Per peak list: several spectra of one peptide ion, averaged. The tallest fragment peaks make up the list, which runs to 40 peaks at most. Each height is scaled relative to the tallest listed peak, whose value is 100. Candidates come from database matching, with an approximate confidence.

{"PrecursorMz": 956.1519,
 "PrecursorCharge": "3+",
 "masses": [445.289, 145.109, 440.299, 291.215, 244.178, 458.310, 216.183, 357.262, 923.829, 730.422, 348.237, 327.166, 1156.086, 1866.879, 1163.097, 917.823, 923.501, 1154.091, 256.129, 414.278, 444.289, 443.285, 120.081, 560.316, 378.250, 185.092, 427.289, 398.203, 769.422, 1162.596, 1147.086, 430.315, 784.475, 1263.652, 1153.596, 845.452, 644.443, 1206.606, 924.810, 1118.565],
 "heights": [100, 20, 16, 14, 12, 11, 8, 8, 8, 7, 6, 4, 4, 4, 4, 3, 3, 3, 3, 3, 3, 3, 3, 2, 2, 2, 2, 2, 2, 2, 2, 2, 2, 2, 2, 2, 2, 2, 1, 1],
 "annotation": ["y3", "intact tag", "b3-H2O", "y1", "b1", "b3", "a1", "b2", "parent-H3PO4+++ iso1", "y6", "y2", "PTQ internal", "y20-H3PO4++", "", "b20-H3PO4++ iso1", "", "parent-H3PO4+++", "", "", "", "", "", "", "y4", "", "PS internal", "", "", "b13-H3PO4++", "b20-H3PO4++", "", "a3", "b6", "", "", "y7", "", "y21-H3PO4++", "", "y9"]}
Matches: {"[+144.1021]-VLTPTQVMNRPSS[+79.9663]ISWDGLDPGK[+144.1021]": "tentative", "[+144.1021]-VLTPTQVMNRPS[+79.9663]SISWDGLDPGK[+144.1021]": "tentative"}
From protein: Phosphatidylethanolamine-binding protein 1 (Pebp1, P70296)
Organism: Mus musculus

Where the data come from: The origin of the sample is Mus musculus. For these spectra the fragmentation method was HCD.